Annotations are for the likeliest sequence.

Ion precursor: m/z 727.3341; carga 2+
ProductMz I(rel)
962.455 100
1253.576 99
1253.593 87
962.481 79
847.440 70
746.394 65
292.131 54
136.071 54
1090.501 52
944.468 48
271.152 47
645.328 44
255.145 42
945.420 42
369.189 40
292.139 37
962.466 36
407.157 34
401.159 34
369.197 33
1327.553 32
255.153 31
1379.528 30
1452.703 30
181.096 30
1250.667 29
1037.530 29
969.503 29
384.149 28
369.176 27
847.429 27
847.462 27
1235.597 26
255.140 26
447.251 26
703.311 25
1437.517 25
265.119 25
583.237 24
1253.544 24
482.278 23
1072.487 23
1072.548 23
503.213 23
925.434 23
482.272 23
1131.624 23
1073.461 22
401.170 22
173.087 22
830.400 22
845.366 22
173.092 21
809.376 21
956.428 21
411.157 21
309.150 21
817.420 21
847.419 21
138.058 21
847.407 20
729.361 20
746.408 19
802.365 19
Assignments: 255.15 is y2, 369.19 is y3, 482.27 is y4, 645.33 is y5, 847.43 is y7, 962.46 is y8, 1090.50 is y9, 1253.58 is y10, 729.36 is y6-NH3, 830.40 is y7-NH3, 945.42 is y8-NH3, 173.09 is a2, 407.16 is int. YQD
Candidate: AEYQDTTYINHV
Estimated probability: 99%
Modifications: none
Calculated mass: 1452.6521 Da
Precursor mass error: +1.0 ppm
Matched intensity: 26%
Source protein: Cathepsin Z (CTSZ, Q9UBR2)
Location: 231-242
Order taken from the database: A1-E2, H11-V12

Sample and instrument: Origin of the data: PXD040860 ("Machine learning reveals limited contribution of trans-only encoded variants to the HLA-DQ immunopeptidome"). Species sampled: Homo sapiens. Experimental condition: run type: fraction series; strain: IHW09052; material: HLA-homozygous B lymphoblastoid cells; medium: RPMI with 15% fetal bovine serum and sodium pyruvate; extract: HLA-DQ-bound peptides (SPVL3 antibody affinity eluate); fraction: RP-HPLC fraction 19. No protease digestion was performed before the peptides were measured. For these measurements the instrument was TripleTOF 5600.